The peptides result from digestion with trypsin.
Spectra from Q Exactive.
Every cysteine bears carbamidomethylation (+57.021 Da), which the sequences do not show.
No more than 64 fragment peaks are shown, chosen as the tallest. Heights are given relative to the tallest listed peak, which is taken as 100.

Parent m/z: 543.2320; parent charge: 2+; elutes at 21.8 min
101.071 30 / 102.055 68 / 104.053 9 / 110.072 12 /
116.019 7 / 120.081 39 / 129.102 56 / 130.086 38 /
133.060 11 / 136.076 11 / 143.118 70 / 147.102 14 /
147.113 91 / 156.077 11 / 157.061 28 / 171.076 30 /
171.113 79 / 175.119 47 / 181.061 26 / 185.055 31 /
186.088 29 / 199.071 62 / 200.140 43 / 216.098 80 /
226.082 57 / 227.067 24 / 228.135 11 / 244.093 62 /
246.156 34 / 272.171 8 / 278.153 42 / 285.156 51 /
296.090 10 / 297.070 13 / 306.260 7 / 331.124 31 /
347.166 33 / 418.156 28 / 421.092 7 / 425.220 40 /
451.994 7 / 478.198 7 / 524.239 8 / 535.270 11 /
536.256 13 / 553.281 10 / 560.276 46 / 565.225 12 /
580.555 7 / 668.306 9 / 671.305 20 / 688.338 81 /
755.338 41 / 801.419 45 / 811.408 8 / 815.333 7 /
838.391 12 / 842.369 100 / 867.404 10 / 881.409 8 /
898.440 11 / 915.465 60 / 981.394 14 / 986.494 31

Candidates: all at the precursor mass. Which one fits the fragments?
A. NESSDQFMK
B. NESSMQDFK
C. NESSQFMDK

Select A (NESSDQFMK).

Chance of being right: 99%
Identified fragments:
y1	147.113
y2	278.153
y3	425.220
y4	553.281
y5	668.306
y6	755.338
y7	842.369
b2	244.093
b3	331.124
b4	418.156
y1-H2O	129.102
y1-NH3	130.086
y4-H2O	535.270
y4-NH3	536.256
b2-H2O	226.082
b2-NH3	227.067
a2	216.098
immonium Q	101.071
immonium E	102.055
immonium M	104.053
immonium F	120.081